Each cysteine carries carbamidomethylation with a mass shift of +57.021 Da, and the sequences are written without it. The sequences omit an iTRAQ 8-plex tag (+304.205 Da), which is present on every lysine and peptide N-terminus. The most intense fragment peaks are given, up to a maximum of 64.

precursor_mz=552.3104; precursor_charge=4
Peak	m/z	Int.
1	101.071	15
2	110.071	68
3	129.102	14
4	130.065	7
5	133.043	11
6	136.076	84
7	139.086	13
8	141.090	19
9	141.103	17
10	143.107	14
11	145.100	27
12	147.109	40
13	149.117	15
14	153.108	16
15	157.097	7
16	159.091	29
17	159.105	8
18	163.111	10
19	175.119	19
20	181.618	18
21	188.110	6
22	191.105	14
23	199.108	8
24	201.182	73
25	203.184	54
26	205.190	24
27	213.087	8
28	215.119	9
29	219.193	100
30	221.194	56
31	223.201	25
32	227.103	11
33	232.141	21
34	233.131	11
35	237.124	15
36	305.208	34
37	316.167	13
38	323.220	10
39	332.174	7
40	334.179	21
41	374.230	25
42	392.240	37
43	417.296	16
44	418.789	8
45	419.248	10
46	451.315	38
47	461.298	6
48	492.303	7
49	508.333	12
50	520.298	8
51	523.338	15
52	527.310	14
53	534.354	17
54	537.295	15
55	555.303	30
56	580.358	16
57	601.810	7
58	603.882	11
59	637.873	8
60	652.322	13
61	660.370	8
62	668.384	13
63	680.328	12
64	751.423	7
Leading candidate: SYLTYDNPDILKR
Confidence: confident, 99%
Not ruled out: none close
Modifications: only the fixed ones; Monoisotopic mass: 2205.2255 Da; Precursor error: -5.9 ppm; Intensity explained: 21%; Cleavages seen: 8 of 12; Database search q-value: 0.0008; Stretches of unproven order: T4-Y5, P8-D9, I10-K12
Fragment annotation: y_1+ (175.12), y_4++ (417.30), y_6++ (523.34), y_7++ (580.36), y_8++ (637.87), b_1+ (392.24), b_2+ (555.30), b_3+ (668.38), b_2-H2O+ (537.30), b_4-H2O+ (751.42), a_2+ (527.31), Imm-Y (136.08)

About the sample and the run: Organism of origin: Capra hircus. Sample details: strain: Anhui white goat; material: ovary; itraq mix: prepubertal and pubertal ovaries. Proteins were digested with trypsin. Measurements were performed with Q Exactive HF as the instrument.